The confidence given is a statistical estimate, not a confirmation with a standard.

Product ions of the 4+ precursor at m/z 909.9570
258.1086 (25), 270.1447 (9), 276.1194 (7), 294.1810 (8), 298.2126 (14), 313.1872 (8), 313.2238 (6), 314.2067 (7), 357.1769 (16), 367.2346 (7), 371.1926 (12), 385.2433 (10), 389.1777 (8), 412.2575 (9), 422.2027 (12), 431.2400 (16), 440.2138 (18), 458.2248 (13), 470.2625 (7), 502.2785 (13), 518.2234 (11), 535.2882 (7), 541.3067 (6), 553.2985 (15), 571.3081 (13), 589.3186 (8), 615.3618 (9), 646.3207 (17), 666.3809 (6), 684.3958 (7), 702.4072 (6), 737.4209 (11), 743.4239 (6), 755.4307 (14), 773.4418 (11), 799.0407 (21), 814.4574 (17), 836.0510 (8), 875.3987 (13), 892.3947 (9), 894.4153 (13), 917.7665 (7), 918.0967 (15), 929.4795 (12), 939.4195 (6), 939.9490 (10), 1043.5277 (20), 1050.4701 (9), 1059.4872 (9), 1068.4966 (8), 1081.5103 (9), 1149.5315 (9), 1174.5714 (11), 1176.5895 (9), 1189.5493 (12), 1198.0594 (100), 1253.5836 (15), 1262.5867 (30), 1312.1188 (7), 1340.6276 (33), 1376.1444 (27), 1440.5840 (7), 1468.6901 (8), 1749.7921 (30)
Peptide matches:
1. TSSLSILAIAGVEPYQEKPGEEYMNDAQLAHFK | 99%
Chemical formula: C162H250N40O53S | Precursor mass error: +4.7 ppm | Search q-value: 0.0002 | Protein match: RNA polymerase-binding transcription factor DksA (dksA, A0A6L9JXM0) | Observed mass: 3635.799 Da | Stretches of unproven order: T1-S3, L4-I6, Y15-K18, P19-Y23, F32-K33
Labelled peaks:
294.1810 y2
431.2400 y3
502.2785 y4
615.3618 y5
743.4239 y6
814.4574 y7
929.4795 y8
1043.5277 y9
1174.5714 y10
1749.7921 y15
875.3987 y15(2+)
1149.5315 y19(2+)
1198.0594 y20(2+)
799.0407 y20(3+)
1262.5867 y21(2+)
1312.1188 y22(2+)
1340.6276 y23(2+)
1376.1444 y24(2+)
917.7665 y24(3+)
276.1194 b3
589.3186 b6
702.4072 b7
773.4418 b8
1059.4872 y18-NH3(2+)
1189.5493 y20-NH3(2+)
1253.5836 y21-H2O(2+)
258.1086 b3-H2O
371.1926 b4-H2O
458.2248 b5-H2O
571.3081 b6-H2O
684.3958 b7-H2O
755.4307 b8-H2O
298.2126 int(ILA)
313.1872 int(AQL)
314.2067 int(LSI)
357.1769 int(AGVE)
385.2433 int(SILA)
389.1777 int(PYQ)
518.2234 int(EPYQ)
646.3207 int(PYQEK)
918.0967 y24(3+) iso1

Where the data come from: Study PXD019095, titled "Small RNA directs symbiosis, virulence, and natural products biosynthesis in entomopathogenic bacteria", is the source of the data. The origin of the sample is Photorhabdus laumondii. The enzyme used for digestion was trypsin. The instrument in this experiment was Q Exactive.